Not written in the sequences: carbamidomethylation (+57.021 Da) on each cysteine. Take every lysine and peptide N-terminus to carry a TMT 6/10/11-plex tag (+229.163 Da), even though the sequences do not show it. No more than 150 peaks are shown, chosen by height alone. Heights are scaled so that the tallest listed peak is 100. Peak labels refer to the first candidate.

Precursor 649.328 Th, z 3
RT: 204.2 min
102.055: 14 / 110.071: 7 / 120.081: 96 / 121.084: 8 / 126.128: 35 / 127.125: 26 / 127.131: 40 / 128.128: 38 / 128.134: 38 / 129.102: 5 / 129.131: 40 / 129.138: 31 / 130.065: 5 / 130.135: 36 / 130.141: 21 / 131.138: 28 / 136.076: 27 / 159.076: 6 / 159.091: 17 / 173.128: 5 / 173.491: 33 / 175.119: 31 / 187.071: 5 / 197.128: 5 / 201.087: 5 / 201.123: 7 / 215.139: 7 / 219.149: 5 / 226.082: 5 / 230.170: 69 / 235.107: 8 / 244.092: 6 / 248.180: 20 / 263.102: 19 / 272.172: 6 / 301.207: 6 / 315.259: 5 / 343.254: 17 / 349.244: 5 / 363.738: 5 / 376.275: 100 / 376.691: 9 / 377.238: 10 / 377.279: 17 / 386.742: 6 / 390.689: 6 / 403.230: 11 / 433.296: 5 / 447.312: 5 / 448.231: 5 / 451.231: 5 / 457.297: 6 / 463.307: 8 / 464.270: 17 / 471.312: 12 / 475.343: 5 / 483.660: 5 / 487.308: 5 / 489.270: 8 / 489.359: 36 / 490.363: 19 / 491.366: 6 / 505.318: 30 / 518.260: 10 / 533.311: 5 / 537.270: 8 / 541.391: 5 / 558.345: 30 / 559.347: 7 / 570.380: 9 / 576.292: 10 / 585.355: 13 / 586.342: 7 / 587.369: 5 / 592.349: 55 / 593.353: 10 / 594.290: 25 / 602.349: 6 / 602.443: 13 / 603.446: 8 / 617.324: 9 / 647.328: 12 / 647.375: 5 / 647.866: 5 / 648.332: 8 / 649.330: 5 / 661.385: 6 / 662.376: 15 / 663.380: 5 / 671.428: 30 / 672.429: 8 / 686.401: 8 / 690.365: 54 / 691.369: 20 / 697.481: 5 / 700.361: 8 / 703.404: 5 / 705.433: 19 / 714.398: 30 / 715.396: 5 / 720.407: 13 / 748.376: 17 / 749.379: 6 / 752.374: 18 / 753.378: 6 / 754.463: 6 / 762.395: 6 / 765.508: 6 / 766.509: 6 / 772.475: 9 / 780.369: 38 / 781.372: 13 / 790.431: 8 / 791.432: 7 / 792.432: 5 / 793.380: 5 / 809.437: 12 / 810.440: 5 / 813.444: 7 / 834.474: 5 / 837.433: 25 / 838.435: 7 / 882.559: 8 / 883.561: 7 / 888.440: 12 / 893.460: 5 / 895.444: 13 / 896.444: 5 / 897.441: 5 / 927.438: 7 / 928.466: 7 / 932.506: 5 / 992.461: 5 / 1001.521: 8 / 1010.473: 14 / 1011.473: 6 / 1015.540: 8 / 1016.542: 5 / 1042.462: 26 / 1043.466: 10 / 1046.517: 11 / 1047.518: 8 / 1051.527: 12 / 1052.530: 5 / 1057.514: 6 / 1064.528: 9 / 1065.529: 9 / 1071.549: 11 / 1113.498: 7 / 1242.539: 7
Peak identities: 120.081 -> immonium F | 230.170 -> tag ion | 690.365 -> b4 | 129.131 -> tag reporter | 127.131 -> tag reporter | 128.128 -> tag reporter | 128.134 -> tag reporter | 130.135 -> tag reporter | 126.128 -> tag reporter | 129.138 -> tag reporter | 175.119 -> y1 | 131.138 -> tag reporter | 127.125 -> tag reporter | 837.433 -> b5 | 130.141 -> tag reporter | 691.369 -> b4 isotope | 748.376 -> y6 | 464.270 -> b2 | 1010.473 -> y8 | 102.055 -> immonium E | 895.444 -> y7 | 647.328 -> y5 | 1051.527 -> b7 | 809.437 -> a5 | 576.292 -> y4 | 377.238 -> b1 | 648.332 -> y5 isotope | 121.084 -> immonium F isotope | 838.435 -> b5 isotope | 749.379 -> y6 isotope | 1011.473 -> y8 isotope | 810.440 -> a5 isotope | 897.441 -> y7 2nd isotope | 896.444 -> y7 isotope | 1052.530 -> b7 isotope | 349.244 -> a1 | 649.330 -> p+++ | 992.461 -> y8-H2O | 448.231 -> y3
Matches:
1) FSPEFVDFTAQCLR (99%)
PTMs: only the fixed ones | Molecular formula: C86[13C]4H133N20[15N]O25S | Share of listed intensity explained: 40% | Neutral mass: 1944.962 Da
Likely interfering peptide: LQNEIEDLM(ox)VDVER [z=3] - 403.230 -> y3 | 471.312 -> b2 | 518.260 -> y4 | 585.355 -> b3 | 617.324 -> y5 | 714.398 -> b4 | 1071.549 -> b7

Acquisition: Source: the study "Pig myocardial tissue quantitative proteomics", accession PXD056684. Sample organism: Sus scrofa domesticus. Sample conditions: strain: Large White; material: myocardial tissue. Digestion was done with trypsin. Run on Orbitrap Fusion, fragmented with HCD.